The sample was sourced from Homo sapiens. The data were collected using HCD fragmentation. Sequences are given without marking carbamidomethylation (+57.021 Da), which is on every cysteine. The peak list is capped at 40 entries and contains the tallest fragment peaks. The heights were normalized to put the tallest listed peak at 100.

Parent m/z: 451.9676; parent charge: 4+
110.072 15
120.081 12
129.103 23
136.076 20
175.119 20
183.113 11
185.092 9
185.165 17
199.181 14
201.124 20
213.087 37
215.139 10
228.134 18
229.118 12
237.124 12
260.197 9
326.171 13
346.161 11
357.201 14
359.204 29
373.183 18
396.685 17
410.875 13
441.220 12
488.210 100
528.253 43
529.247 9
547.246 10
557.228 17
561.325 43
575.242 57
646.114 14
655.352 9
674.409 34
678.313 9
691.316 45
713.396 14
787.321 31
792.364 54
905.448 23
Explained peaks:
175.12  y1
441.22  y3
528.25  y4
691.32  y5
346.16  y5++
792.36  y6
396.69  y6++
905.45  y7
410.88  y10+++
373.18  b3
488.21  b4
575.24  b5
787.32  b7
557.23  b5-H2O
547.25  a5
185.09  internal SP
201.12  internal DI-CO
213.09  internal PD
215.14  internal LT
229.12  internal DI
326.17  internal PDI
110.07  imm. H
136.08  imm. Y
Rank 1: RSEDSPDILTYSHER (very high, 99%)
Molecular formula: C75H117N23O29
Calculated monoisotopic mass: 1803.8388 Da
Matched intensity: 68%
Bonds covered: 10 of 14
Source protein: Fanconi anemia group M protein (FANCM, Q8IYD8)
Position in protein: 270-284
Taxon: Homo sapiens
Observed mass: 1803.841 Da
Order taken from the database: R1-E3, P6-D7, H13-E14